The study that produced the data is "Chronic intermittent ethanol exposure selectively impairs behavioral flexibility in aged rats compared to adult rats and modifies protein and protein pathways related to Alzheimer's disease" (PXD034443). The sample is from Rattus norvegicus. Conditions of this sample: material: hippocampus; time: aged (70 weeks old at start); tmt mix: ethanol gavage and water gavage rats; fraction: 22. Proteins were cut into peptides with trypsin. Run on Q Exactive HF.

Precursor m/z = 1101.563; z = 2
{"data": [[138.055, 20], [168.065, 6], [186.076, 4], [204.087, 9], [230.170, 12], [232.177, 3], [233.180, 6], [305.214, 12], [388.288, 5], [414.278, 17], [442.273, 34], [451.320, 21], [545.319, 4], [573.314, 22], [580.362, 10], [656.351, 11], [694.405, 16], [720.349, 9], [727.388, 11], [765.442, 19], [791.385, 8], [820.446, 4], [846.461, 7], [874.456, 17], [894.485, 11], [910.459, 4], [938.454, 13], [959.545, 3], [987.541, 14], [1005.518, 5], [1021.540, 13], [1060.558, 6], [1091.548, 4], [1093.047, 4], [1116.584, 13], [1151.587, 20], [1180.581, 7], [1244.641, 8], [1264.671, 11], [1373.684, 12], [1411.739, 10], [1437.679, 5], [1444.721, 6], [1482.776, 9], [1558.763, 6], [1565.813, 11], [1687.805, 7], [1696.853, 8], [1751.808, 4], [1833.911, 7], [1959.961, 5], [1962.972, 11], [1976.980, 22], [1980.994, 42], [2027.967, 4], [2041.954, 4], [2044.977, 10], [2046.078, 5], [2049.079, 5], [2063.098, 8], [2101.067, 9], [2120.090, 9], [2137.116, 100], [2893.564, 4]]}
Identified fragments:
- y1, 451.320
- y2, 580.362
- y3, 694.405
- y4, 765.442
- y5, 894.485
- y7, 1151.587
- y8, 1264.671
- y9, 1411.739
- y10, 1482.776
- b1, 442.273
- b2, 573.314
- b3, 720.349
- b4, 791.385
- b5, 938.454
- b7, 1180.581
- b9, 1437.679
- b12, 1751.808
- y6-NH3, 1005.518
- y11-CH4SO, 1565.813
- y12-CH4SO, 1696.853
- b3-CH4SO, 656.351
- b4-CH4SO, 727.388
- b5-CH4SO, 874.456
- b6-CH4SO, 987.541
- b7-CH4SO, 1116.584
- b8-CH4SO, 1244.641
- b9-CH4SO, 1373.684
- b10-CH4SO, 1444.721
- b11-CH4SO, 1558.763
- b12-CH4SO, 1687.805
- a1, 414.278
- a2, 545.319
- a5, 910.459
- parent-NH3++, 1093.047
- intact tag, 305.214
ID: [+304.2071]-HMM[+15.9949]AFIEQEANEK[+304.2071] (very high)
Calculated monoisotopic mass: 2201.1106 Da
Share of listed intensity explained: 53%
Backbone bonds with an ion: 12 of 12
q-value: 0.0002
Residues whose order the peaks leave open: none